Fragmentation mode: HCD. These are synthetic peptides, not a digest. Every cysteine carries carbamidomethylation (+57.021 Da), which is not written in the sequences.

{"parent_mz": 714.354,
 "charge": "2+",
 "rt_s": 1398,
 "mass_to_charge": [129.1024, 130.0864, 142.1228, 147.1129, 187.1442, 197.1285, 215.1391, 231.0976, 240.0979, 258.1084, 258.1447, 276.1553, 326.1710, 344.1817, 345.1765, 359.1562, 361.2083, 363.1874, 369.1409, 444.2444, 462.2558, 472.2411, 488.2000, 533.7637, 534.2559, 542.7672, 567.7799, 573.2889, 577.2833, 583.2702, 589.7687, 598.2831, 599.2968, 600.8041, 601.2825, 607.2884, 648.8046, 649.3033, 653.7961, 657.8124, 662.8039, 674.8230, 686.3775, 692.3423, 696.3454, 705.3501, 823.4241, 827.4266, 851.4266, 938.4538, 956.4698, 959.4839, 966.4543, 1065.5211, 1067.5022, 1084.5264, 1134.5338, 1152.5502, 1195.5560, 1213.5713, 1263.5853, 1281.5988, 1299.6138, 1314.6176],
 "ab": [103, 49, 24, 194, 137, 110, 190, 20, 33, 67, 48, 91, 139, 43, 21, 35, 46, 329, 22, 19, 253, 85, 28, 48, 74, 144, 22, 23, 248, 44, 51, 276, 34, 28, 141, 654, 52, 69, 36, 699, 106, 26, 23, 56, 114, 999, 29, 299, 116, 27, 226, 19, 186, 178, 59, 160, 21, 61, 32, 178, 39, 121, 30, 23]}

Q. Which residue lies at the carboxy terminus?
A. K = lysine.

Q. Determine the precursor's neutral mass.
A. Mass (neutral) 1426.693 Da, computed as (m/z − 1.00728) × 2.

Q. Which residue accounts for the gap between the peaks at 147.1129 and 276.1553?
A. Delta = 129.0424; match: glutamate (E) (residue mass 129.0426).

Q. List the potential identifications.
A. LTEQELHDVSEK
Posterior probability: 0.99

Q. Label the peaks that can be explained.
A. y1-H2O 129.1024; y1-NH3 130.0864; y1 147.1129; a2 187.1442; b2-H2O 197.1285; b2 215.1391; int(TE) 231.0976; int(EQ-H2O) 240.0979; int(EQ) 258.1084; y2-H2O 258.1447; y2 276.1553; b3-H2O 326.1710; b3 344.1817; y3-H2O 345.1765; int(TEQ) 359.1562; y3 363.1874; y4-H2O 444.2444; y4 462.2558; b4 472.2411; int(TEQE) 488.2000; y9-H2O^2 533.7637; y9-NH3^2 534.2559; y9^2 542.7672; b10-H2O^2 567.7799; a5 573.2889; y5 577.2833; b5-H2O 583.2702; y10-H2O^2 598.2831; b5 601.2825; y10^2 607.2884; y11-H2O^2 648.8046; y11-NH3^2 649.3033; y11^2 657.8124; prec-H2O^2 705.3501; y7 827.4266; b7 851.4266; y8-H2O 938.4538; y8 956.4698; b8 966.4543; b9 1065.5211; y9-NH3 1067.5022; y9 1084.5264; b10-H2O 1134.5338; b10 1152.5502; y10-H2O 1195.5560; y10 1213.5713; b11-H2O 1263.5853; b11 1281.5988; y11 1314.6176

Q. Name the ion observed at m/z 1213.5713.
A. The m/z 1213.5713 peak is y10, meaning the last 10 residues (EQELHDVSEK), charge 1+.

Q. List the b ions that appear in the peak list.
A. b2, b3, b4, b5, b7, b8, b9, b10 and b11.

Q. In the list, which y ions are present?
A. y1, y2, y3, y4, y5, y7, y8, y9, y10 and y11.

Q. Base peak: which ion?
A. m/z 705.3501 is labelled prec-H2O^2, which refers to the whole peptide after loss of water.